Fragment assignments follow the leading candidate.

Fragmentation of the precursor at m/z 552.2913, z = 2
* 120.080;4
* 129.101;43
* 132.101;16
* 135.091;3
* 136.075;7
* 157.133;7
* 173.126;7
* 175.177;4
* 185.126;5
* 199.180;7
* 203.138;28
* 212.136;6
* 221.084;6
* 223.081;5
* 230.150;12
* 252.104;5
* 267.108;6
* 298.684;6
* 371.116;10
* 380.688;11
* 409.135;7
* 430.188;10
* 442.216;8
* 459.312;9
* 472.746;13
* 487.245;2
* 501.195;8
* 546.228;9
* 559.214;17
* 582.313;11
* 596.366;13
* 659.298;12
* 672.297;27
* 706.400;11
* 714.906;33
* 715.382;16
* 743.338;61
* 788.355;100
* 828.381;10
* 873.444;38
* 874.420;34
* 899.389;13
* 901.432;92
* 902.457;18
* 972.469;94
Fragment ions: 132.10 [y1 +L], 203.14 [y2 +A], 582.31 [y5 +HEL], 874.42 [y7 +YE], 230.15 [b2 +TK], 659.30 [b5 +YEH], 788.36 [b6 +E], 901.43 [b7 +L], 972.47 [b8 +A], 185.13 [y2-18], 212.14 [b2-18], 442.22 [b7-18^2], 873.44 [a7], 267.11 [EH internal], 136.08 [Y immonium]
Best match: TKYEHELAL - secure
Modifications: none
Molecular formula: C50H78N12O16
Theoretical neutral mass: 1102.5659 Da
Precursor error: +2.0 ppm
Matched intensity: 54%
Bond coverage: 6 of 8
Organism: Homo sapiens

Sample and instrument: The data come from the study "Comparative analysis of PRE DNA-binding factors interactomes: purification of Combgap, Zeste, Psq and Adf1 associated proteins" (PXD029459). Sample from Drosophila melanogaster. Sample conditions: strain: S2 cells; material: nuclear extract; extract: immunoprecipitation eluate. Proteins were subjected to digestion with trypsin. Acquisition was done on Orbitrap Fusion Lumos.